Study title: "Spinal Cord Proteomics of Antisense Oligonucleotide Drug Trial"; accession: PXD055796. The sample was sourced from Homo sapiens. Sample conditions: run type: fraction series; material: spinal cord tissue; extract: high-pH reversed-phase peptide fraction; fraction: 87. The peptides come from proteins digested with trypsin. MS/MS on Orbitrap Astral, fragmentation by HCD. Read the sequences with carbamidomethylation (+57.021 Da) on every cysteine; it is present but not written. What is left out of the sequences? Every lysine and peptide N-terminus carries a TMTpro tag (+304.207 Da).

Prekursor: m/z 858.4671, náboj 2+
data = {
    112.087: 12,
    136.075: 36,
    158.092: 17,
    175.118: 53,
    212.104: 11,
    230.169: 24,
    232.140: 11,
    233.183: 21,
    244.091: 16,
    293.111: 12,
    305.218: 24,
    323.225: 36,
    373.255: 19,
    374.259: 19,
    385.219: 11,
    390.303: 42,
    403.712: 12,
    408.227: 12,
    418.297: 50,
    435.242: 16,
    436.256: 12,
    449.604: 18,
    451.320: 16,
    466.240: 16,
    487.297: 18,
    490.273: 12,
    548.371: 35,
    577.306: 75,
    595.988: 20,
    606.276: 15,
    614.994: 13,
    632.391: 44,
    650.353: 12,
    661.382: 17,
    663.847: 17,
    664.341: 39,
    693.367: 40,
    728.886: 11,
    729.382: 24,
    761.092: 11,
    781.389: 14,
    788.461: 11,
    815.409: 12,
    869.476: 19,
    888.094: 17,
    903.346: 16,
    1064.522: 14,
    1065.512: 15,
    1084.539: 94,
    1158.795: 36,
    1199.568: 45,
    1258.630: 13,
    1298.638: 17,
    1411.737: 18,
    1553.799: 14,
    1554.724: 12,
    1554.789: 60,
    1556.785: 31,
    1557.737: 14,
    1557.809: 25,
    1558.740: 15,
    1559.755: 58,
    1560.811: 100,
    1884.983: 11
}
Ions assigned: 175.118 (y1), 232.140 (y2), 466.240 (y4), 693.367 (y6), 1084.539 (y9), 1199.568 (y10), 1298.638 (y11), 418.297 (b1), 632.391 (b3), 158.092 (y1-NH3), 390.303 (a1), 112.087 (immonium R-NH3), 136.075 (immonium Y)
Leading candidate: IVDVYENLYAGR - 0.99
Modifications: only the fixed ones; Formula: C72[13C]7H123N17[15N]2O23; Calculated mass: 1714.9215 Da; Mass error: -1.1 ppm; Backbone bonds with an ion: 7 of 11; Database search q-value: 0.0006; Source protein: MAP kinase-activated protein kinase 2 (MAPKAPK2, P49137); Position in protein: 120-131; Organism: Homo sapiens; Measured neutral mass: 1714.920 Da